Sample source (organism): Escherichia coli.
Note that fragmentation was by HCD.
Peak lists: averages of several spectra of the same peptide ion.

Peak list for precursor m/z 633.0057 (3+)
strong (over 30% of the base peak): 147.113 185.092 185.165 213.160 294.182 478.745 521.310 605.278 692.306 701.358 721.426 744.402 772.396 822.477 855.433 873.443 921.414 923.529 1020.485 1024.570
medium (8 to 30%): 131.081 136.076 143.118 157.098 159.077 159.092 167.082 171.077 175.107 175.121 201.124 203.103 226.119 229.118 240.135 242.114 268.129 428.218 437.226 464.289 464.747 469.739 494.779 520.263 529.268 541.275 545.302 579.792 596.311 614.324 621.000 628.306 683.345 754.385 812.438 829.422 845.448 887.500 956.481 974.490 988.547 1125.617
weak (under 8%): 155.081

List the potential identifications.
#1 GIRDATSATTTTSLGGLFK (99%)

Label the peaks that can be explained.
- y1, 147.113
- y2, 294.182
- y4, 464.289
- y5, 521.310
- y7, 721.426
- y8, 822.477
- y9, 923.529
- y10, 1024.570
- y11, 1125.617
- b6, 614.324
- b7, 701.358
- b8, 772.396
- b9, 873.443
- b9++, 437.226
- b10, 974.490
- b6-H2O, 596.311
- b7-H2O, 683.345
- b8-H2O, 754.385
- b9-H2O, 855.433
- b9-H2O++, 428.218
- b10-H2O, 956.481
- b10-H2O++, 478.745
- b11-H2O++, 529.268
- b12-H2O++, 579.792
- a2, 143.118
- a8, 744.402
- a9, 845.448
- int SA-CO, 131.081
- int SA, 159.077
- int TT-CO, 175.107
- int TT-H2O, 185.092
- int SL, 201.124
- int TT, 203.103

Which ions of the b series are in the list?
b6, b7, b8, b9 and b10.

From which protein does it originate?
GTP cyclohydrolase 1 (folE, P0A6T5), residues 187 to 205.

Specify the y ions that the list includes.
y1, y2, y4, y5, y7, y8, y9, y10 and y11.

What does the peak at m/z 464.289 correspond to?
Peak at m/z 464.289, assigned y4: the last 4 residues (GLFK), charge 1+.